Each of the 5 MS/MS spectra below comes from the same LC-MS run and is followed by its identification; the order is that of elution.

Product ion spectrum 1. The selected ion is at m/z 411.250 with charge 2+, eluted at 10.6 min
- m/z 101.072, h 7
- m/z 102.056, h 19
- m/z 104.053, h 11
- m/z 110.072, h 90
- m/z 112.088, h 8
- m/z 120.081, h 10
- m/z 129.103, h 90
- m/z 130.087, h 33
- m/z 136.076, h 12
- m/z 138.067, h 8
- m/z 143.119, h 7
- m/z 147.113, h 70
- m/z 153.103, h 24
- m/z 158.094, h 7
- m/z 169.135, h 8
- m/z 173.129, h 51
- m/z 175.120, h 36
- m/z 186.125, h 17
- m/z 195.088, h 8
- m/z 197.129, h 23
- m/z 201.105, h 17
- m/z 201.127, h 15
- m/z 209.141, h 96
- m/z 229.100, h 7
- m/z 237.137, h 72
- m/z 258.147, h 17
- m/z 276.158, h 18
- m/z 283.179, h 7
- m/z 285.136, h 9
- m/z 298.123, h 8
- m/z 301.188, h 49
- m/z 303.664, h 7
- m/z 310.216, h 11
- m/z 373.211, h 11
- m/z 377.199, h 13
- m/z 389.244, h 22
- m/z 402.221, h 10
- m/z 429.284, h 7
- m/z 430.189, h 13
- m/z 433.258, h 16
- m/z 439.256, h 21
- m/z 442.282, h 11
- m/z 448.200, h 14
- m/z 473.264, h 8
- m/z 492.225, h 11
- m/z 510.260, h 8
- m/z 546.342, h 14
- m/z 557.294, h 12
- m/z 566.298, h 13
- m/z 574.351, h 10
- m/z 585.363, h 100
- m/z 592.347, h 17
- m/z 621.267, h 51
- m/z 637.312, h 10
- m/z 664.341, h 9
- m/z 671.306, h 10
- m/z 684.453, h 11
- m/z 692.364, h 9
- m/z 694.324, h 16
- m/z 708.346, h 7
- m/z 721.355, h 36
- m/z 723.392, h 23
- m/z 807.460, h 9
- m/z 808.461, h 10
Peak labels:
| m/z | ion |
|---|---|
| 147.113 | y1 |
| 276.158 | y2 |
| 389.244 | y3 |
| 585.363 | y5 |
| 237.137 | b2 |
| 433.258 | b4 |
| 546.342 | b5 |
| 129.103 | y1-H2O |
| 130.087 | y1-NH3 |
| 258.147 | y2-H2O |
| 209.141 | a2 |
| 310.216 | int(PVI) |
| 439.256 | int(PVIE) |
| 102.056 | imm(E) |
| 110.072 | imm(H) |
Suggested sequence: HVPVIEK - 98%
Molecular formula: C38H64N10O10
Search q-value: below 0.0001
Protein match: Desulfoferrodoxin (dfx, P20418)
Organism: Nitratidesulfovibrio vulgaris
Precursor neutral mass: 820.485 Da

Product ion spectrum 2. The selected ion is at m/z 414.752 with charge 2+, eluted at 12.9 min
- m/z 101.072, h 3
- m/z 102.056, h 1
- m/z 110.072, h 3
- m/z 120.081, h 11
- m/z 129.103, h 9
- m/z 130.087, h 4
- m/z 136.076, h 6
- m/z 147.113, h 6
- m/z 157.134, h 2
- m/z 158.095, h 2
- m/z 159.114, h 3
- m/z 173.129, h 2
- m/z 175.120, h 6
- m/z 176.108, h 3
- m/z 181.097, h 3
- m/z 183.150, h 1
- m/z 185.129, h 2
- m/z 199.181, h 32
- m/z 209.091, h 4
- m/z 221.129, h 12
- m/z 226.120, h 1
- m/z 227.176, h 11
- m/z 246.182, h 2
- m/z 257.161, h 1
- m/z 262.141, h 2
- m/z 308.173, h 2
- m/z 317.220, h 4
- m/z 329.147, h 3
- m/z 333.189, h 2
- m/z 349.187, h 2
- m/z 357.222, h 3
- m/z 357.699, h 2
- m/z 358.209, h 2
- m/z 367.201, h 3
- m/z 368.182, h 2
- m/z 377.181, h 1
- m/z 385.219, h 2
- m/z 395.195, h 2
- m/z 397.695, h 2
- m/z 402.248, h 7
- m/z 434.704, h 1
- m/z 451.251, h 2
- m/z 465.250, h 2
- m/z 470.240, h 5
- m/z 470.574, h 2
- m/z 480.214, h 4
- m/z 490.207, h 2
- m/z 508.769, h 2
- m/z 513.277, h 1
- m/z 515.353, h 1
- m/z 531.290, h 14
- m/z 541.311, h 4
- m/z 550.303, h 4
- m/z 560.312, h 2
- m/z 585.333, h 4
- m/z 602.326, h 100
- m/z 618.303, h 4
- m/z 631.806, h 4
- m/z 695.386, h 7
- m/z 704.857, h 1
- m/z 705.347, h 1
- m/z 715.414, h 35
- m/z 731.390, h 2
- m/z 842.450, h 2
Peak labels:
| m/z | ion |
|---|---|
| 175.120 | y1 |
| 402.248 | y3 |
| 531.290 | y4 |
| 602.326 | y5 |
| 715.414 | y6 |
| 358.209 | y6++ |
| 227.176 | b2 |
| 158.095 | y1-NH3 |
| 257.161 | y2-NH3 |
| 385.219 | y3-NH3 |
| 513.277 | y4-H2O |
| 199.181 | a2 |
| 157.134 | int(LA-CO) |
| 185.129 | int(LA) |
| 329.147 | int(AEQ) |
| 101.072 | imm(Q) |
| 102.056 | imm(E) |
Suggested sequence: ILAEQVR - 99%
Molecular formula: C36H65N11O11
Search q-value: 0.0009
Protein match: Serine O-acetyltransferase (cysE, Q72EB6)
Organism: Nitratidesulfovibrio vulgaris
Precursor neutral mass: 827.489 Da

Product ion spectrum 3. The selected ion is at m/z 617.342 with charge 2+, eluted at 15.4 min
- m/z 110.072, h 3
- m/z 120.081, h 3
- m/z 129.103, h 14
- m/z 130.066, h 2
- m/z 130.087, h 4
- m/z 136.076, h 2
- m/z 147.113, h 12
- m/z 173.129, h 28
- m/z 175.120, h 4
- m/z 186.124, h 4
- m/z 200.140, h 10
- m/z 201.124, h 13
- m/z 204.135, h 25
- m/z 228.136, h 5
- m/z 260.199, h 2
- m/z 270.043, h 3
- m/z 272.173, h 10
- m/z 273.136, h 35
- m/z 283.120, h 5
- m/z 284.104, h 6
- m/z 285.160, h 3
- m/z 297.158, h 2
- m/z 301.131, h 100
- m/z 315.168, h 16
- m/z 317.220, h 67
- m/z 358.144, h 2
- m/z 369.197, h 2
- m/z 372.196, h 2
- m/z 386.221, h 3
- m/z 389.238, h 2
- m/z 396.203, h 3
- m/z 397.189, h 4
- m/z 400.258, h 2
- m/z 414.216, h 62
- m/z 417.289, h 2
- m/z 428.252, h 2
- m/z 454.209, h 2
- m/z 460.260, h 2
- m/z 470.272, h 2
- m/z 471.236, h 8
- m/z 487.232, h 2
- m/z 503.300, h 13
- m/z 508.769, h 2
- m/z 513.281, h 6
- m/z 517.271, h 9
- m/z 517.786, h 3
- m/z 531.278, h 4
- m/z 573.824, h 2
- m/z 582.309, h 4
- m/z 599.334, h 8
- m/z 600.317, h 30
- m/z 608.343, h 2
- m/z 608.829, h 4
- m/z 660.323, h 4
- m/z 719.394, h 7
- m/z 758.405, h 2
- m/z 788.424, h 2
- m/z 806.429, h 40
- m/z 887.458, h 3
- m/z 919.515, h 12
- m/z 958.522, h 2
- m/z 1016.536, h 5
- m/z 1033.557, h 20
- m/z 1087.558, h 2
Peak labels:
| m/z | ion |
|---|---|
| 147.113 | y1 |
| 389.238 | y3 |
| 719.394 | y6 |
| 806.429 | y7 |
| 919.515 | y8 |
| 460.260 | y8++ |
| 1033.557 | y9 |
| 573.824 | y10++ |
| 201.124 | b2 |
| 315.168 | b3 |
| 428.252 | b4 |
| 958.522 | b9 |
| 1087.558 | b10 |
| 129.103 | y1-H2O |
| 130.087 | y1-NH3 |
| 788.424 | y7-H2O |
| 1016.536 | y9-NH3 |
| 508.769 | y9-NH3++ |
| 297.158 | b3-H2O |
| 414.216 | b8-H2O++ |
| 173.129 | a2 |
| 400.258 | a4 |
| 608.829 | precursor-NH3++ |
Suggested sequence: SLNISSDKLEK - 99%
Molecular formula: C52H92N14O20
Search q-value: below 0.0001
Protein match: RNA-binding region RNP-1 (RNA recognition motif):Adenylate cyclase (MMP1064, Q6LYC7)
Organism: Methanococcus maripaludis
Precursor neutral mass: 1232.669 Da

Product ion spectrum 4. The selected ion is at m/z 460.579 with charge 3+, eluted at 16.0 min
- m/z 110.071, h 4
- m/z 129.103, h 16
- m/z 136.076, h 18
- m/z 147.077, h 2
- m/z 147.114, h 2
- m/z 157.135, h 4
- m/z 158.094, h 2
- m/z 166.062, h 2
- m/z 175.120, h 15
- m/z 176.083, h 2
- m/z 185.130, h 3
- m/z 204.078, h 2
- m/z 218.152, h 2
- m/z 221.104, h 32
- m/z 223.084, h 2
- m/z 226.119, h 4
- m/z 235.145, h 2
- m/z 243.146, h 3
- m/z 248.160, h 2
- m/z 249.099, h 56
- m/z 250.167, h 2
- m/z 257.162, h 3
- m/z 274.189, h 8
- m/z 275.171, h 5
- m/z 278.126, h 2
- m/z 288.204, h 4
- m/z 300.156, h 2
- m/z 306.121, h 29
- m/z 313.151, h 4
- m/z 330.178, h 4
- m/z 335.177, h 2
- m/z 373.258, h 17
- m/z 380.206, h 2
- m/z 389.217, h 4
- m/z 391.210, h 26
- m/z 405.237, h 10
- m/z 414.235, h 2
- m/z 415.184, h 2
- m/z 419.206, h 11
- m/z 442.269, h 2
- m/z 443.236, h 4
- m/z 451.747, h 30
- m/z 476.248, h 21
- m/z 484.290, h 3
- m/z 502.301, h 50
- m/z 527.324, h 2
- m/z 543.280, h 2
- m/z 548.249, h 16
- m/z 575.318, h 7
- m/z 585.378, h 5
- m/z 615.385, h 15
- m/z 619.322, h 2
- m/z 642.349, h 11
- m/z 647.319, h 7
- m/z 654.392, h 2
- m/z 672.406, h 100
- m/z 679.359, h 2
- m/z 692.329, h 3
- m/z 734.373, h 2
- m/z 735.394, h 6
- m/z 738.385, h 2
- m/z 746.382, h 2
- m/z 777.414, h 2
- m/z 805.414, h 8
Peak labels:
| m/z | ion |
|---|---|
| 147.077 | y1 |
| 275.171 | y2 |
| 389.217 | y3 |
| 476.248 | y4 |
| 575.318 | y5 |
| 738.385 | y6 |
| 414.235 | b4 |
| 527.324 | b5 |
| 642.349 | b6 |
| 805.414 | b7 |
| 257.162 | y2-H2O |
| 777.414 | a7 |
| 136.076 | imm(Y) |
Suggested sequence: VKDAIDYVSNKQ - 90%
Molecular formula: C60H98N16O21
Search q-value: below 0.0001
Protein match: Acyl carrier protein (acpP, Q72CS8)
Organism: Nitratidesulfovibrio vulgaris
Precursor neutral mass: 1378.715 Da

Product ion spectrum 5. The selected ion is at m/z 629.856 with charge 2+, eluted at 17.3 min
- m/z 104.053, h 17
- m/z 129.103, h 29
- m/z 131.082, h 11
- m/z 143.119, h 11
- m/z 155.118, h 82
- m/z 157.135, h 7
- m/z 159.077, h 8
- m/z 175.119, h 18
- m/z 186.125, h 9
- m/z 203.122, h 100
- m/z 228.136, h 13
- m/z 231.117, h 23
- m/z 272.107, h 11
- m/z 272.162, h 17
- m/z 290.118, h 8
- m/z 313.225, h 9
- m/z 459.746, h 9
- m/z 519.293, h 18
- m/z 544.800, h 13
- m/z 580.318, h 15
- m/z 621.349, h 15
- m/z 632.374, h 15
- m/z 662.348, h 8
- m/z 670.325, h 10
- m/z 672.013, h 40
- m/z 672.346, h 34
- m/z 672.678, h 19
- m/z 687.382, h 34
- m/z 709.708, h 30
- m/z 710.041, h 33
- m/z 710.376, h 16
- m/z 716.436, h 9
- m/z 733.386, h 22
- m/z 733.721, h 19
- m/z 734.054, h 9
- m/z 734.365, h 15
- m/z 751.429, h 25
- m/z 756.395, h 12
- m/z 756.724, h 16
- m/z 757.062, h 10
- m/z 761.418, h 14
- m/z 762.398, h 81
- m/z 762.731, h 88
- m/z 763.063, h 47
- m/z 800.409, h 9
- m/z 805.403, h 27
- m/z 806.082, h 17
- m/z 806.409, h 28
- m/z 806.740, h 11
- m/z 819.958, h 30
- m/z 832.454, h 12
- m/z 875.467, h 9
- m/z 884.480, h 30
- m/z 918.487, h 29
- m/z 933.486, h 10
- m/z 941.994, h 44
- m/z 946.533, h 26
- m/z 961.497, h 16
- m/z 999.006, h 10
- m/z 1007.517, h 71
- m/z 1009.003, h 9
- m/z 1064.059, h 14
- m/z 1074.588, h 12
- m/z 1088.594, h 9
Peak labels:
| m/z | ion |
|---|---|
| 175.119 | y1 |
| 734.365 | y6 |
| 805.403 | y7 |
| 918.487 | y8 |
| 459.746 | y8++ |
| 1088.594 | y10 |
| 544.800 | y10++ |
| 580.318 | y11++ |
| 228.136 | b3 |
| 143.119 | a2 |
| 104.053 | imm(M) |
Suggested sequence: VAGILANKMEGR - 90%
Molecular formula: C53H95N17O16S
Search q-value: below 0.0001
Protein match: Rhodanese-like domain protein (DVU_1368, Q72CB5)
Organism: Nitratidesulfovibrio vulgaris
Precursor neutral mass: 1257.697 Da
Apparently also in the isolation window: VMSAIMDEHKGRVDGKELSSAVR, 4+, precursor 629.58. Ions: b2 231.117, y5 519.293, y6 632.374, y7 761.418, y9 946.533

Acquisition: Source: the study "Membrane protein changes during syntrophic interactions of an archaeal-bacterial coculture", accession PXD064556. The study covers Nitratidesulfovibrio vulgaris str. Hildenborough and Methanococcus maripaludis S2. The study examines how membrane proteins change when the methanogenic archaeon Methanococcus maripaludis grows in syntrophic coculture with the bacterium Desulfovibrio vulgaris. Monocultures of each partner and cocultures were grown anaerobically in CCMA medium to stationary phase, in 5 biological replicates each, and analysed by label-free proteomics. The sample: material: whole cells; medium: CCMA medium, anaerobic, 37 °C; time: stationary phase. Enzyme: trypsin. Data were collected with HCD fragmentation on Orbitrap Exploris 480.